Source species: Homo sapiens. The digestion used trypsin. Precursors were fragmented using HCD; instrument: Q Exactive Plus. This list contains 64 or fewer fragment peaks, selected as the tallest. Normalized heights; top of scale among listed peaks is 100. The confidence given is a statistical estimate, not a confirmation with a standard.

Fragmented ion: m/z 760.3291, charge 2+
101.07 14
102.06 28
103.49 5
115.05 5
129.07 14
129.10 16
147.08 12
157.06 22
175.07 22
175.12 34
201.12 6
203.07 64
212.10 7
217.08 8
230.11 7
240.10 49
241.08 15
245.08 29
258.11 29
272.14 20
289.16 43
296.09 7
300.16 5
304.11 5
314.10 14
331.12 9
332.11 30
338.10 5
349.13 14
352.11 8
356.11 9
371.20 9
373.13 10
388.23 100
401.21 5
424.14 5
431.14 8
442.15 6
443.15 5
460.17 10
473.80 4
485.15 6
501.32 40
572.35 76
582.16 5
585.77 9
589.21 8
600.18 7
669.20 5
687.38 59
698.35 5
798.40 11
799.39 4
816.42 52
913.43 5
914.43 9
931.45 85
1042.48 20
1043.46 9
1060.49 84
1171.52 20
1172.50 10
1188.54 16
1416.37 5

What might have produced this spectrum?
SDEQEDEDAIVNR
Confidence in the match: very strong, 99%
Lower-ranked matches: nothing close

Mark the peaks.
mz,ion
101.07,immonium Q
102.06,immonium E
175.07,a2
175.12,y1
203.07,b2
217.08,int DE-CO
230.11,int EQ-CO
240.10,int EQ-H2O
245.08,int DE
258.11,int EQ
272.14,y2-NH3
289.16,y2
300.16,int DAI
304.11,a3
314.10,b3-H2O
332.11,b3
371.20,y3-NH3
373.13,int DEQ
388.23,y3
431.14,int DEDA
442.15,b4-H2O
460.17,b4
501.32,y4
572.35,y5
585.77,y10-H2O^2+
589.21,b5
687.38,y6
798.40,y7-H2O
799.39,y7-NH3
816.42,y7
913.43,y8-H2O
914.43,y8-NH3
931.45,y8
1042.48,y9-H2O
1043.46,y9-NH3
1060.49,y9
1171.52,y10-NH3
1188.54,y10

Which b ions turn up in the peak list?
b2, b3, b4 and b5.

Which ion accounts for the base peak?
Peak m/z 388.23 -> y3: the last 3 residues (VNR), charge 1+.

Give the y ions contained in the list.
y1, y2, y3, y4, y5, y6, y7, y8, y9 and y10.